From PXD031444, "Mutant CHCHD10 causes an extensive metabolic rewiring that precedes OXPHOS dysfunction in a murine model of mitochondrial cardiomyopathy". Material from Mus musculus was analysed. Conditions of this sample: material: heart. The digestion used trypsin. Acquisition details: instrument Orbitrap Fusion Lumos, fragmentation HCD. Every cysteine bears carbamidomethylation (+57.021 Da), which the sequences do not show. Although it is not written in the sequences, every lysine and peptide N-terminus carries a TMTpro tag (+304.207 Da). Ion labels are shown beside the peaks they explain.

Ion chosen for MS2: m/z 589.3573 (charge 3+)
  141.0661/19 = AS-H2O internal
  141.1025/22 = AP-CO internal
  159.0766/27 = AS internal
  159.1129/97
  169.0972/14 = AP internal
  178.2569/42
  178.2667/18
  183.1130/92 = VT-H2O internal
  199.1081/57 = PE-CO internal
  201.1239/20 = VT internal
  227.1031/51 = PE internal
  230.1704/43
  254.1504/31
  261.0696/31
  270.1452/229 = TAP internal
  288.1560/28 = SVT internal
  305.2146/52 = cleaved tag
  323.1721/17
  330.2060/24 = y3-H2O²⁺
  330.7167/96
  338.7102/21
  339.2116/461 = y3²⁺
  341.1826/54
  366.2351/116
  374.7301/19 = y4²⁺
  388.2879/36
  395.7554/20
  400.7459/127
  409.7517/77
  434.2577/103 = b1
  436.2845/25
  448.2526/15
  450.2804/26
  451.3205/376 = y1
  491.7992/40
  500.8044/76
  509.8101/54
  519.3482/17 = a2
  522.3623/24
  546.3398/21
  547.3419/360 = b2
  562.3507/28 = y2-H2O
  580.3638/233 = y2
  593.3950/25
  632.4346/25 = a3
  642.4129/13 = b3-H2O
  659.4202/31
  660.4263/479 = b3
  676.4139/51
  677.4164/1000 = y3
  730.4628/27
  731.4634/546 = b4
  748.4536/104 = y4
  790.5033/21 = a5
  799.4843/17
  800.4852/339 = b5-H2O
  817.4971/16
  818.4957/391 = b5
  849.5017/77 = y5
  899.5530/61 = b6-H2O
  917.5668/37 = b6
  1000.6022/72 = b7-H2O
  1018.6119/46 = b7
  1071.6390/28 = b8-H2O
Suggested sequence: ELLASVTAPEK
Match confidence: 99%
Modifications: only the fixed ones
Calculated monoisotopic mass: 1765.0482 Da
Error: +1.0 ppm
Bonds covered: 10 of 10
Protein: Pigment epithelium-derived factor (Serpinf1, P97298)
Residues: 123-133
Species: Mus musculus
Order not fixed by the main ion series: none